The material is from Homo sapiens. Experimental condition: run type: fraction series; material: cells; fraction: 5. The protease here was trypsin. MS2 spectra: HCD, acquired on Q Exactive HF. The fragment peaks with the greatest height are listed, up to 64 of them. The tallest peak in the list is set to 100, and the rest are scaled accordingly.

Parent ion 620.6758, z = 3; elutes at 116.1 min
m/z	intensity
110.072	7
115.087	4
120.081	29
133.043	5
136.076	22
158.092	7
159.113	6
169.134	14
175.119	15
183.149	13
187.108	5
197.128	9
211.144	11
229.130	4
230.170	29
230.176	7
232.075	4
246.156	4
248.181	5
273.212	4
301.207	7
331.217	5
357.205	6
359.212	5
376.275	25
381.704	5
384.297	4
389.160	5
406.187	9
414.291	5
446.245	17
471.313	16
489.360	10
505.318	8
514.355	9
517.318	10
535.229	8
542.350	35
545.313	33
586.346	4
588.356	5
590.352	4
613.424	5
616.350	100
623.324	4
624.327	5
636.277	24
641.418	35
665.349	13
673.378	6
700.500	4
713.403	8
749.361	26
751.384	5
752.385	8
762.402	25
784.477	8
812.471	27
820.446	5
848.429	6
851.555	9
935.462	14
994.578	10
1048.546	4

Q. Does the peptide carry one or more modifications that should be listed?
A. Yes, the following: a TMT 6/10/11-plex tag on the N-terminus and carbamidomethylation on C13.

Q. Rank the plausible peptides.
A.
1. (+229.16)-ESVAPVLSVLTEC(+57.02)AR (99%)

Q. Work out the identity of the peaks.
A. {"133.043": "Imm-C(cam)", "158.092": "y1-NH3", "159.113": "int SV-CO", "169.134": "int PV-CO", "175.119": "y1", "187.108": "int SV", "197.128": "int PV", "229.130": "y2-NH3", "230.170": "whole tag", "232.075": "int C(+57.02)A", "246.156": "y2", "331.217": "a1", "359.212": "b1", "389.160": "y3-NH3", "406.187": "y3", "446.245": "b2", "517.318": "a3", "535.229": "y4", "545.313": "b3", "588.356": "a4", "616.350": "b4", "636.277": "y5", "713.403": "b5", "749.361": "y6", "784.477": "a6", "812.471": "b6", "848.429": "y7", "935.462": "y8", "994.578": "b8-H2O", "1048.546": "y9"}